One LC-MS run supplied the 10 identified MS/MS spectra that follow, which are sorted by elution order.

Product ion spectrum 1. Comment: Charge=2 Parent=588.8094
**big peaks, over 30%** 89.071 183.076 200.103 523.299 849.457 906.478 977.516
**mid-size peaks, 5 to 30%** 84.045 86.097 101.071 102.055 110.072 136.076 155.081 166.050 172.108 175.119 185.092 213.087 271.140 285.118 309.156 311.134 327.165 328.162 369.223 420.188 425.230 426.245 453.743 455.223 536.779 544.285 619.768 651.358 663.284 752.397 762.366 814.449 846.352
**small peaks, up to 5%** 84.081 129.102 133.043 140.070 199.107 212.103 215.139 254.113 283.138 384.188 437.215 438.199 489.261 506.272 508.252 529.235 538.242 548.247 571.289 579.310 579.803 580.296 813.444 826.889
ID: AQAGPTQPGPPR (confidence 99%)
Mods: none
Formula: C50H81N17O16
Explained intensity: 74%
Backbone bonds with an ion: 9 of 11
Annotation: 175.119 -> y1, 369.223 -> y3, 426.245 -> y4, 523.299 -> y5, 651.358 -> y6, 752.397 -> y7, 849.457 -> y8, 425.230 -> y8²⁺, 906.478 -> y9, 453.743 -> y9²⁺, 977.516 -> y10, 489.261 -> y10²⁺, 200.103 -> b2, 271.140 -> b3, 328.162 -> b4, 506.272 -> y5-NH3, 544.285 -> y11-H2O²⁺, 183.076 -> b2-NH3, 254.113 -> b3-NH3, 311.134 -> b4-NH3, 508.252 -> b6-H2O, 172.108 -> a2, 579.803 -> prec-H2O²⁺, 580.296 -> prec-NH3²⁺, 155.081 -> internal GP, 199.107 -> internal PT, 283.138 -> internal QPG, 309.156 -> internal PTQ-H2O, 327.165 -> internal PTQ, 384.188 -> internal GPTQ, 84.045 -> imm Q-NH3, 101.071 -> imm Q

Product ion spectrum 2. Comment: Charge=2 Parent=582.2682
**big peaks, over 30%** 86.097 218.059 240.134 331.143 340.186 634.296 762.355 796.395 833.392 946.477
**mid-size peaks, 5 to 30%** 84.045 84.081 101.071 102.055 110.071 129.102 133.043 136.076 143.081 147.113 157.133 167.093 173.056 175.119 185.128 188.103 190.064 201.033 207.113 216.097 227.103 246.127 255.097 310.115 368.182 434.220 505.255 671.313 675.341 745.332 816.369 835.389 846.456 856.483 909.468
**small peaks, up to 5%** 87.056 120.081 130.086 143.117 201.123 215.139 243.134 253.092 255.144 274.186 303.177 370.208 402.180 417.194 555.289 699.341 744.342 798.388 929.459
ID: GC[+57.0215]LAQEAC[+57.0215]VR (confidence 99%)
Mods: carbamidomethylation on C2 and carbamidomethylation on C8
Formula: C45H78N16O16S2
Explained intensity: 57%
Backbone bonds with an ion: 8 of 9
Annotation: 175.119 -> y1, 274.186 -> y2, 434.220 -> y3, 505.255 -> y4, 634.296 -> y5, 762.355 -> y6, 833.392 -> y7, 946.477 -> y8, 218.059 -> b2, 331.143 -> b3, 402.180 -> b4, 744.342 -> y6-H2O, 745.332 -> y6-NH3, 816.369 -> y7-NH3, 929.459 -> y8-NH3, 190.064 -> a2, 157.133 -> internal LA-CO, 185.128 -> internal LA, 84.045 -> imm E-H2O, 86.097 -> imm L/I, 101.071 -> imm Q, 102.055 -> imm E, 133.043 -> imm C(cam)

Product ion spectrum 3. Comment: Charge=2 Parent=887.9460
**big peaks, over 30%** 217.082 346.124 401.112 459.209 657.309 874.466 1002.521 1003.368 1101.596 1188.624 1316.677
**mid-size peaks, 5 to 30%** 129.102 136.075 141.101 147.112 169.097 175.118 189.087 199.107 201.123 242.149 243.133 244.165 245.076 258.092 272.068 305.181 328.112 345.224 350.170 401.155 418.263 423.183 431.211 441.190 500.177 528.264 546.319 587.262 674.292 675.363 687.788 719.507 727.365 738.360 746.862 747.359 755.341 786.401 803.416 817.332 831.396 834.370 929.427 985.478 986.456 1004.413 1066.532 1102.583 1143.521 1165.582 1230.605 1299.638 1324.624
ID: SEELQSVQAQEGALGTK (confidence 99%)
Mods: none
Formula: C73H123N21O30
Explained intensity: 59%
Backbone bonds with an ion: 13 of 16
Annotation: 147.112 -> y1, 305.181 -> y3, 418.263 -> y4, 546.319 -> y6, 675.363 -> y7, 803.416 -> y8, 874.466 -> y9, 1002.521 -> y10, 1101.596 -> y11, 1188.624 -> y12, 1316.677 -> y13, 217.082 -> b2, 346.124 -> b3, 459.209 -> b4, 587.262 -> b5, 674.292 -> b6, 129.102 -> y1-H2O, 786.401 -> y8-NH3, 985.478 -> y10-NH3, 1299.638 -> y13-NH3, 328.112 -> b3-H2O, 441.190 -> b4-H2O, 189.087 -> a2, 431.211 -> a4, 242.149 -> internal LQ, 243.133 -> internal EL

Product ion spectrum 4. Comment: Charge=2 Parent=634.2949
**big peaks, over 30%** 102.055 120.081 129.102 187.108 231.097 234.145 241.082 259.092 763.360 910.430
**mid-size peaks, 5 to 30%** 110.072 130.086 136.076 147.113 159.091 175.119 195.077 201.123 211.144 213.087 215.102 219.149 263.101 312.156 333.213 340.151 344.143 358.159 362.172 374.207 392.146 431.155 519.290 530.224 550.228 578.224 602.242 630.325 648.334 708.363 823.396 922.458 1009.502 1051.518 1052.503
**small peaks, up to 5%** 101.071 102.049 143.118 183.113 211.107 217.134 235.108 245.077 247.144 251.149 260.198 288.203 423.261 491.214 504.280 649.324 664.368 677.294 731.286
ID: EEVFDEWVSK (confidence 99%)
Mods: none
Formula: C58H82N12O20
Explained intensity: 74%
Backbone bonds with an ion: 8 of 9
Annotation: 147.113 -> y1, 234.145 -> y2, 333.213 -> y3, 519.290 -> y4, 648.334 -> y5, 763.360 -> y6, 910.430 -> y7, 1009.502 -> y8, 259.092 -> b2, 358.159 -> b3, 129.102 -> y1-H2O, 130.086 -> y1-NH3, 630.325 -> y5-H2O, 241.082 -> b2-H2O, 340.151 -> b3-H2O, 602.242 -> b5-H2O, 731.286 -> b6-H2O, 102.055 -> a1, 231.097 -> a2, 187.108 -> internal VS, 219.149 -> internal VF-CO, 235.108 -> internal FD-CO, 245.077 -> internal DE, 247.144 -> internal VF, 263.101 -> internal FD, 362.172 -> internal VFD, 392.146 -> internal FDE, 431.155 -> internal DEW, 491.214 -> internal EVFD, 530.224 -> internal DEWV, 578.224 -> internal FDEW, 120.081 -> imm F, 159.091 -> imm W

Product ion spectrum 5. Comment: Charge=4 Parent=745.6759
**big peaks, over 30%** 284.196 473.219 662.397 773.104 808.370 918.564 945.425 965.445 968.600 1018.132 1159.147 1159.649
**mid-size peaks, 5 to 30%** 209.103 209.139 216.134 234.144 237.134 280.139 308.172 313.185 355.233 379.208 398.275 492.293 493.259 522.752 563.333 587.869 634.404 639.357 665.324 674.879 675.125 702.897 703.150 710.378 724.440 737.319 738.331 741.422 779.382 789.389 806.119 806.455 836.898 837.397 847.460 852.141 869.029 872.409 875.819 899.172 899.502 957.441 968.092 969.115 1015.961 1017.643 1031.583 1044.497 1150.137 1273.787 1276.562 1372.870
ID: GILAAHVPTLQVLRPGLVVVHAEDGTTSK selected as M+1 (confidence 90%)
Mods: none
Formula: C133H224N38O39
Explained intensity: 69%
Backbone bonds with an ion: 13 of 28
Annotation: 234.144 -> y2, 493.259 -> y5, 737.319 -> y7, 808.370 -> y8, 945.425 -> y9, 473.219 -> y9²⁺, 1044.497 -> y10, 522.752 -> y10²⁺, 1159.147 -> y22²⁺, 773.104 -> y22³⁺, 806.119 -> y23³⁺, 899.172 -> y26³⁺, 702.897 -> y27⁴⁺, 284.196 -> b3, 355.233 -> b4, 563.333 -> b6, 662.397 -> b7, 869.029 -> b17²⁺, 918.564 -> b18²⁺, 968.092 -> b19²⁺, 1017.643 -> b20²⁺, 724.440 -> b21³⁺, 216.134 -> y2-H2O, 1150.137 -> y22-H2O²⁺, 634.404 -> a7, 209.103 -> internal AH, 209.139 -> internal HV-CO, 237.134 -> internal HV, 280.139 -> internal AAH, 308.172 -> internal AHV, 379.208 -> internal AAHV, 703.150 -> y27⁴⁺+i, 806.455 -> y23³⁺+i, 899.502 -> y26³⁺+i, 968.600 -> b19²⁺+i, 1159.649 -> y22²⁺+i

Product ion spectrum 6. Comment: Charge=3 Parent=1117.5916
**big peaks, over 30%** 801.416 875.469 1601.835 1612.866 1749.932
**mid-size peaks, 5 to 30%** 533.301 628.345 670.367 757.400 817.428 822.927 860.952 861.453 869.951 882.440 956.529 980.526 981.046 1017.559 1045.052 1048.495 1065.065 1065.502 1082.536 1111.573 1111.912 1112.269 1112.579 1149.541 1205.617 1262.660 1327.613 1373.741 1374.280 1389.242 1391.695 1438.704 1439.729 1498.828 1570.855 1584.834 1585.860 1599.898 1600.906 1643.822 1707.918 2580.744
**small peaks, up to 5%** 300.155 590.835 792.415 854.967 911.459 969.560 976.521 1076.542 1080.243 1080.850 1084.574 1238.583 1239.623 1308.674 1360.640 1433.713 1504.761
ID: [+42.0106]-LNSVQSSERPLFLVHPIEGSTTVFHSLASR (confidence 90%)
Mods: acetylation on the N-terminus
Formula: C149H236N42O46
Explained intensity: 57%
Backbone bonds with an ion: 11 of 29
Annotation: 533.301 -> y5, 670.367 -> y6, 817.428 -> y7, 1017.559 -> y9, 1205.617 -> y11, 1262.660 -> y12, 1391.695 -> y13, 1504.761 -> y14, 1601.835 -> y15, 801.416 -> y15²⁺, 869.951 -> y16²⁺, 757.400 -> b13²⁺, 1612.866 -> b14, 1749.932 -> b15, 875.469 -> b15²⁺, 980.526 -> b17²⁺, 1045.052 -> b18²⁺, 792.415 -> y15-H2O²⁺, 860.952 -> y16-H2O²⁺, 1439.729 -> y26-NH3²⁺, 1065.065 -> b19-NH3²⁺, 1111.573 -> prec-H2O³⁺, 1111.912 -> prec-NH3³⁺, 300.155 -> internal IEG

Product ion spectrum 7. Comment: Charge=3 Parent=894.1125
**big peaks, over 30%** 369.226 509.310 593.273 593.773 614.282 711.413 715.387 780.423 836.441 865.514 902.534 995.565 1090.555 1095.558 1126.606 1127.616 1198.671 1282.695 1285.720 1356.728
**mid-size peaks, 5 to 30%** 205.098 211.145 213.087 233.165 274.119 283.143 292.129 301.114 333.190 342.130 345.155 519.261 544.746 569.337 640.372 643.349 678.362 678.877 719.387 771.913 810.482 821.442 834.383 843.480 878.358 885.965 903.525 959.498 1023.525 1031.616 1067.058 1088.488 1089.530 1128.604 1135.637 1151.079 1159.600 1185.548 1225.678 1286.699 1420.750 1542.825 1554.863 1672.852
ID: FGSAQGSQFVEWASAGNLKPVWASR (confidence 99%)
Mods: none
Formula: C122H178N34O35
Explained intensity: 41%
Backbone bonds with an ion: 18 of 24
Annotation: 333.190 -> y3, 519.261 -> y4, 715.387 -> y6, 843.480 -> y7, 1127.616 -> y10, 1198.671 -> y11, 1285.720 -> y12, 643.349 -> y12²⁺, 1356.728 -> y13, 678.877 -> y13²⁺, 1542.825 -> y14, 771.913 -> y14²⁺, 836.441 -> y15²⁺, 885.965 -> y16²⁺, 959.498 -> y17²⁺, 1023.525 -> y18²⁺, 1067.058 -> y19²⁺, 1095.558 -> y20²⁺, 1159.600 -> y21²⁺, 205.098 -> b2, 292.129 -> b3, 1151.079 -> y21-NH3²⁺, 274.119 -> b3-H2O, 345.155 -> b4-H2O

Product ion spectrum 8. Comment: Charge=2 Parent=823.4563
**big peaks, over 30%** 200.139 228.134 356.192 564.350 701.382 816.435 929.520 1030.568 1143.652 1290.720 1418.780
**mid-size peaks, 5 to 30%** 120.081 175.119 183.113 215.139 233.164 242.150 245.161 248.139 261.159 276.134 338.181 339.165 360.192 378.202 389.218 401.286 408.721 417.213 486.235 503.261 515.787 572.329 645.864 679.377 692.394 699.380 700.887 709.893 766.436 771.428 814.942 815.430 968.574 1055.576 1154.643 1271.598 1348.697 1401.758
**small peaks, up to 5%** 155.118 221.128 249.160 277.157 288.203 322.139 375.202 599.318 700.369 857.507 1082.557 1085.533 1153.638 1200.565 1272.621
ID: NLQFLTLHDYLLR (confidence 99%)
Mods: none
Formula: C77H120N20O20
Explained intensity: 86%
Backbone bonds with an ion: 12 of 12
Annotation: 175.119 -> y1, 288.203 -> y2, 401.286 -> y3, 564.350 -> y4, 679.377 -> y5, 816.435 -> y6, 408.721 -> y6²⁺, 929.520 -> y7, 1030.568 -> y8, 515.787 -> y8²⁺, 1143.652 -> y9, 572.329 -> y9²⁺, 1290.720 -> y10, 645.864 -> y10²⁺, 1418.780 -> y11, 709.893 -> y11²⁺, 766.436 -> y12²⁺, 228.134 -> b2, 356.192 -> b3, 503.261 -> b4, 1082.557 -> b9, 1401.758 -> y11-NH3, 700.887 -> y11-H2O²⁺, 701.382 -> y11-NH3²⁺, 338.181 -> b3-H2O, 339.165 -> b3-NH3, 486.235 -> b4-NH3, 599.318 -> b5-NH3, 699.380 -> b6-H2O, 700.369 -> b6-NH3, 200.139 -> a2, 814.942 -> prec-NH3²⁺, 215.139 -> internal LT, 233.164 -> internal FL-CO, 242.150 -> internal LQ, 248.139 -> internal QF-CO, 249.160 -> internal YL-CO, 261.159 -> internal FL, 276.134 -> internal QF, 277.157 -> internal YL, 389.218 -> internal LQF, 120.081 -> imm F

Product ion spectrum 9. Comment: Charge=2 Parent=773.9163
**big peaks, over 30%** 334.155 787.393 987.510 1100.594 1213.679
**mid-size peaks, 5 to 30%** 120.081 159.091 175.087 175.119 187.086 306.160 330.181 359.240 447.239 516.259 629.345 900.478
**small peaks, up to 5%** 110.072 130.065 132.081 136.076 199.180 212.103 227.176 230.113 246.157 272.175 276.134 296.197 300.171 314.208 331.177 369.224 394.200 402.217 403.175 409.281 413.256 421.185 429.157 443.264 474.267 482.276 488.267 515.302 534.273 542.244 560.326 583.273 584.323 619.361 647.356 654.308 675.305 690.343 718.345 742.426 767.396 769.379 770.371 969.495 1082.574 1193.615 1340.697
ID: FWILSIPSEDIAR (confidence 99%)
Mods: none
Formula: C73H111N17O20
Explained intensity: 84%
Backbone bonds with an ion: 10 of 12
Annotation: 175.119 -> y1, 246.157 -> y2, 359.240 -> y3, 474.267 -> y4, 690.343 -> y6, 787.393 -> y7, 394.200 -> y7²⁺, 900.478 -> y8, 987.510 -> y9, 1100.594 -> y10, 1213.679 -> y11, 334.155 -> b2, 447.239 -> b3, 560.326 -> b4, 647.356 -> b5, 769.379 -> y7-H2O, 770.371 -> y7-NH3, 969.495 -> y9-H2O, 1082.574 -> y10-H2O, 629.345 -> b5-H2O, 742.426 -> b6-H2O, 306.160 -> a2, 619.361 -> a5, 199.180 -> internal IL-CO, 227.176 -> internal IL, 272.175 -> internal WI-CO, 296.197 -> internal ILS-H2O, 300.171 -> internal WI, 314.208 -> internal ILS, 413.256 -> internal WIL, 542.244 -> internal PSEDI, 120.081 -> imm F, 159.091 -> imm W

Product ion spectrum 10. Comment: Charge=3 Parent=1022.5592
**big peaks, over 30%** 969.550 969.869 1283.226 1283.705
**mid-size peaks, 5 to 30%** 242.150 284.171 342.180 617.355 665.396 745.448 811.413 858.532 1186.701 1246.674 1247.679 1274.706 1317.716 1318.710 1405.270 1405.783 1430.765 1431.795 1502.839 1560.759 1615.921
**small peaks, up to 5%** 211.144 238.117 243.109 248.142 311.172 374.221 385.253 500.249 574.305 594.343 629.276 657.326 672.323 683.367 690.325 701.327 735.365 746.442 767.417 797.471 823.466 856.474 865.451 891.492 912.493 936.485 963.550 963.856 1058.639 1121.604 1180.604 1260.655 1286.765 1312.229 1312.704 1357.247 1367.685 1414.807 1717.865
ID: ASPPFPLISNAQDLAQEVQTVLKPVHHK selected as M+1 (confidence 90%)
Mods: none
Formula: C139H222N38O40
Explained intensity: 29%
Backbone bonds with an ion: 10 of 27
Annotation: 284.171 -> y2, 617.355 -> y5, 745.448 -> y6, 858.532 -> y7, 1058.639 -> y9, 1186.701 -> y10, 1414.807 -> y12, 1121.604 -> y20²⁺, 1283.226 -> y23²⁺, 1405.270 -> y25²⁺, 500.249 -> b5, 823.466 -> b8, 912.493 -> y16-H2O²⁺, 1274.706 -> y23-NH3²⁺, 238.117 -> b3-H2O, 342.180 -> internal PPF, 665.396 -> internal PPFPLI, 1405.783 -> y25²⁺+i
Probable co-eluting peptide: GQGAILALAGDLAYQTLPLR, charge 2, m/z 1021.08; its peaks: 243.109 -> b3, 385.253 -> y3, 1246.674 -> y11, 1317.716 -> y12

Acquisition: Derived from Homo sapiens. Conditions of this sample: run type: fraction series; strain: Hep3B; material: cells; health: hepatocellular carcinoma; method: Q Exactive, data-dependent LC-MS/MS; fraction: fraction 19. The fragmentation method was HCD.